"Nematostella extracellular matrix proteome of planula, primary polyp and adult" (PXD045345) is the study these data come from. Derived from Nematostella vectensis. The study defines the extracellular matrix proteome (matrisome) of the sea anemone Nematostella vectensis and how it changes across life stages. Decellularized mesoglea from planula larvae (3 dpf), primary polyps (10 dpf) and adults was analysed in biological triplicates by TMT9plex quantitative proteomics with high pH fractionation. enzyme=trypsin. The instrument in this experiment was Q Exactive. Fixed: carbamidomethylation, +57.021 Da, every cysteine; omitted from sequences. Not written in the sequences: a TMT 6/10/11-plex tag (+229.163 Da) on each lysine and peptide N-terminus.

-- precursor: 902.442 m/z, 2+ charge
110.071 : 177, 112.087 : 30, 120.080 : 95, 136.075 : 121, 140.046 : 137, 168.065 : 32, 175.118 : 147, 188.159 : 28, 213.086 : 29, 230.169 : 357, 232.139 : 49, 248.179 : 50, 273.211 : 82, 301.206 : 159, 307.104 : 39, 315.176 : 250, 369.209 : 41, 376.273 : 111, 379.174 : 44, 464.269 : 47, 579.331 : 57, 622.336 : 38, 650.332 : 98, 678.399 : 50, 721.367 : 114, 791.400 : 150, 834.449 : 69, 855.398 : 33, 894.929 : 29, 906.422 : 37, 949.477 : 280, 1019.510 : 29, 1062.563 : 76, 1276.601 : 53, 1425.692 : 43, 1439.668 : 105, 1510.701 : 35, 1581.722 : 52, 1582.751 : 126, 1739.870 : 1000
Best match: AYGEAIDIFTDM[+15.9949]GR
P(correct): 0.99
Other candidates: none
Cleavages seen: 10 of 13 | Protein: Alpha-soluble NSF attachment protein (NEMVEDRAFT_v1g174745, A7SV93) | Position in protein: 101-114 | Species: Nematostella vectensis | Stretches of unproven order: G3-E4, F9-D11
Peaks accounted for: 175.118 -> y1 | 232.139 -> y2 | 379.174 -> y3 | 855.398 -> y7 | 301.206 -> b1 | 464.269 -> b2 | 650.332 -> b4 | 721.367 -> b5 | 834.449 -> b6 | 949.477 -> b7 | 1062.563 -> b8 | 1425.692 -> b11 | 315.176 -> y3-64 | 791.400 -> y7-64 | 906.422 -> y8-64 | 1019.510 -> y9-64 | 1439.668 -> y13-64 | 273.211 -> a1 | 622.336 -> a4 | 112.087 -> Imm-R-17 | 120.080 -> Imm-F | 136.075 -> Imm-Y | 230.169 -> cleaved tag